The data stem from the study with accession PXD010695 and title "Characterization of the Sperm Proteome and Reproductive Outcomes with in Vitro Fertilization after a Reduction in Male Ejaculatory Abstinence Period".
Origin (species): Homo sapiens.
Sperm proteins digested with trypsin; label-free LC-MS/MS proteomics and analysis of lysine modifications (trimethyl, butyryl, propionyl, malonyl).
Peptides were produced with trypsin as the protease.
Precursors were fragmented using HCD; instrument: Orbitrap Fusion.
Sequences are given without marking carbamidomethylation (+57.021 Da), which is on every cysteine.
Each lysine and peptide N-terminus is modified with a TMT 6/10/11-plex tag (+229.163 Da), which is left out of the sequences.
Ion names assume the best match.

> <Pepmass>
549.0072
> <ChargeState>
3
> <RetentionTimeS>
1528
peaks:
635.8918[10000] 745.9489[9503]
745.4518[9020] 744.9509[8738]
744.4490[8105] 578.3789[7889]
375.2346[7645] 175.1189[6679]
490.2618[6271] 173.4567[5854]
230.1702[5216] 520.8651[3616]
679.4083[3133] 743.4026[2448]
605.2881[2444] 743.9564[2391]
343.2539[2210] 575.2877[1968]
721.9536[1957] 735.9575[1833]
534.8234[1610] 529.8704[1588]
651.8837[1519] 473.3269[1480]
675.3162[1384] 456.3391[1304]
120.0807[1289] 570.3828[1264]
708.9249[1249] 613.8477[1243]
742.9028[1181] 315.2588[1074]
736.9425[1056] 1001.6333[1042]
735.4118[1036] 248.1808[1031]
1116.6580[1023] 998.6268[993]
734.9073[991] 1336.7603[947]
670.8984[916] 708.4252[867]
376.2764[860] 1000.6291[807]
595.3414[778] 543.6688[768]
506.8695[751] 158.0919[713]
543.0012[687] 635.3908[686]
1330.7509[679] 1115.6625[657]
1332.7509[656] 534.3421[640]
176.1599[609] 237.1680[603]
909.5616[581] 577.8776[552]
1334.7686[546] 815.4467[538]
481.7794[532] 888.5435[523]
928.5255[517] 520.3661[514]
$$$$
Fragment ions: 635.8918 b7 2+; 578.3789 b6 2+; 375.2346 y3; 175.1189 y1; 490.2618 y4; 230.1702 cleaved tag; 520.8651 b5 2+; 679.4083 b8 2+; 605.2881 y5; 343.2539 b1; 735.9575 b9 2+; 651.8837 y9 2+; 456.3391 b2; 570.3828 b3; 315.2588 a1; 670.8984 b8-NH3 2+; 595.3414 y8 2+; 158.0919 y1-NH3; 543.0012 parent-H2O 3+; 481.7794 y6 2+
Leading candidate: LLNLKN(deam)DSLR (0.99)
Modifications: deamidation on N6; Formula: C67[13C]8H131N17[15N]2O21; Monoisotopic mass: 1643.9976 Da; Precursor error: +1.3 ppm; Backbone bonds with an ion: 9 of 9; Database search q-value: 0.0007; Source protein: Translin (TSN, Q15631); Protein's organism: Homo sapiens; Precursor neutral mass: 1644.000 Da; Order taken from the database: none